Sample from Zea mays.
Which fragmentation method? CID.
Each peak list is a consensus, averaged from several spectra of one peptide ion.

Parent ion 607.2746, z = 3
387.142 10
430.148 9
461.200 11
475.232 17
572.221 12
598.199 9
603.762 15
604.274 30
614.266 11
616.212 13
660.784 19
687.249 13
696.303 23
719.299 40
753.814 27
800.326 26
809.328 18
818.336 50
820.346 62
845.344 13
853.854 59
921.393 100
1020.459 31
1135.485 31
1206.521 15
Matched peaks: 475.232 is y3; 604.274 is y4; 719.299 is y5; 820.346 is y6; 921.393 is y7; 461.200 is y7²⁺; 1020.459 is y8; 1135.485 is y9; 1206.521 is y10; 603.762 is y10²⁺; 660.784 is y11²⁺; 696.303 is y12²⁺; 753.814 is y13²⁺; 818.336 is y14²⁺; 853.854 is y15²⁺; 614.266 is b6; 800.326 is b8; 809.328 is y14-H2O²⁺; 845.344 is y15-NH3²⁺; 387.142 is int. AEDA; 430.148 is int. EDAN
Putative peptide: IAEDANADVTTDEYHR
Conf.: 0.99
Modifications: none; Molecular formula: C75H114N22O31; Theoretical neutral mass: 1818.8020 Da; Order taken from the database: Y14-R16